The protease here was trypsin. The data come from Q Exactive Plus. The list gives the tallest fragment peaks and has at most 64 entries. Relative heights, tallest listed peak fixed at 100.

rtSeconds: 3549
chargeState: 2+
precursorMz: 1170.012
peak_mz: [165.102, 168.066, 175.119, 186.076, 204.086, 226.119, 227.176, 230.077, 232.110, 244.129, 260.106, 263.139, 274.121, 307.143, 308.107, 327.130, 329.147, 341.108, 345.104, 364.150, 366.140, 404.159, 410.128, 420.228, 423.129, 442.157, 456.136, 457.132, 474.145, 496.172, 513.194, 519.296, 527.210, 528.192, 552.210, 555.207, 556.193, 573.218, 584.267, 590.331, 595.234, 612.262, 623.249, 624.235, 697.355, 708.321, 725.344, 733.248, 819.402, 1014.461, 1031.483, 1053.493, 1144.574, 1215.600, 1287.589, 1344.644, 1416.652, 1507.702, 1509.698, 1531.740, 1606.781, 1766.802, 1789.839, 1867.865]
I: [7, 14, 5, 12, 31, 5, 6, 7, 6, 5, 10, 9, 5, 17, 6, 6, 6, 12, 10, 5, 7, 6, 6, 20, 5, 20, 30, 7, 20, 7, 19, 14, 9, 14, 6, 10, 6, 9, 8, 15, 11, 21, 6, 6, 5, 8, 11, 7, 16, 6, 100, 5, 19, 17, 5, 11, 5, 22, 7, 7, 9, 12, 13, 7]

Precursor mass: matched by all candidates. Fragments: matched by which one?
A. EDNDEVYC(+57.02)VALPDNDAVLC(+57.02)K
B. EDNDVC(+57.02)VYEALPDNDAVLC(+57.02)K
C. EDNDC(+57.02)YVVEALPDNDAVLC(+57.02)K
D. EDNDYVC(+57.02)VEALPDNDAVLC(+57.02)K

B: EDNDVC(+57.02)VYEALPDNDAVLC(+57.02)K.

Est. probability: 99%
Annotated peaks:
307.143	y2
420.228	y3
519.296	y4
590.331	y5
819.402	y7
1031.483	y9
1144.574	y10
1215.600	y11
1344.644	y12
1507.702	y13
1606.781	y14
1766.802	y15
474.145	b4
573.218	b5
733.248	b6
1014.461	y9-NH3
341.108	b3-H2O
456.136	b4-H2O
555.207	b5-H2O
556.193	b5-NH3
230.077	DN internal
232.110	VC(+57.02)-CO internal
260.106	VC(+57.02) internal
263.139	VY internal
274.121	LC(+57.02) internal
327.130	PDN internal
329.147	NDV internal
345.104	DND internal
364.150	YEA internal
442.157	PDND internal
513.194	PDNDA internal
552.210	C(+57.02)VYE internal
612.262	PDNDAV internal